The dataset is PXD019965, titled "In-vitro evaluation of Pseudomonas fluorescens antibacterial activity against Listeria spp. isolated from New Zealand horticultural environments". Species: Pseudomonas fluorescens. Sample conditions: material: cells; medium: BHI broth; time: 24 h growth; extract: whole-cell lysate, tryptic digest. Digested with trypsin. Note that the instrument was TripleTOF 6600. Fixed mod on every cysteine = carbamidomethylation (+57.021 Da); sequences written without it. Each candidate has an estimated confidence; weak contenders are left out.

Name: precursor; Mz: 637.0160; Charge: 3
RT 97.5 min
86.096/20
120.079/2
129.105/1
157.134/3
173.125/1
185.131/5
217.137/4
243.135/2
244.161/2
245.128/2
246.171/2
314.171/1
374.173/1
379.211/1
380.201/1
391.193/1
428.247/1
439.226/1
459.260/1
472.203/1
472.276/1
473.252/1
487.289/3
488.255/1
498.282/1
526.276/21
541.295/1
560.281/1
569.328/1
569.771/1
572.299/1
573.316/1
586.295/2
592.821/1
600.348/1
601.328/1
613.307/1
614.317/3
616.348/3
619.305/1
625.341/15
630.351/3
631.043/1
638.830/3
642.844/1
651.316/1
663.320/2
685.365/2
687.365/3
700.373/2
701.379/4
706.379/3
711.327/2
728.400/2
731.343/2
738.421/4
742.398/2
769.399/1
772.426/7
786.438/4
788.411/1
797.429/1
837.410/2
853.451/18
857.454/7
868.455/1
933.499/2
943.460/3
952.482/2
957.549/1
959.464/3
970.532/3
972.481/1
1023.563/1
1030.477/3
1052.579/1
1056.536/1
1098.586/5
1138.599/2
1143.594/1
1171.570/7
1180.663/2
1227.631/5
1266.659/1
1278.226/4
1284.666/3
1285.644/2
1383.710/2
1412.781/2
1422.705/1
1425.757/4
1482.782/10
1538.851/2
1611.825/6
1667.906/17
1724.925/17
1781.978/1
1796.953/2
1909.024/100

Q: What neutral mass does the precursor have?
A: Subtract 1.00728 from the m/z and multiply the result by 3: 1908.026 Da.

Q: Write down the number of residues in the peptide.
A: Its length is 17 residues.

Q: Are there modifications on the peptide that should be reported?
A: No modification to report.

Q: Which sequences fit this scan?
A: LALEAALEQLEEQAKRP
How sure: very high, 99%

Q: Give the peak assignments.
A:
- 728.400: y6
- 857.454: y7
- 970.532: y8
- 1098.586: y9
- 1227.631: y10
- 614.317: y10^2
- 706.379: y12^2
- 1482.782: y13
- 1611.825: y14
- 1724.925: y15
- 185.131: b2
- 569.328: b6
- 1052.579: b10
- 541.295: y9-17^2
- 797.429: y14-18^2
- 157.134: a2
- 1909.024: precursor
- 314.171: int(ALE)
- 86.096: immonium L/I
Probable second peptide in the scan: AKFNPAAADGLDLVFGFR [z=3] - y4 526.276, y5 625.341, b7 700.373, y7 853.451, b10 943.460, y9 1023.563, b12 1171.570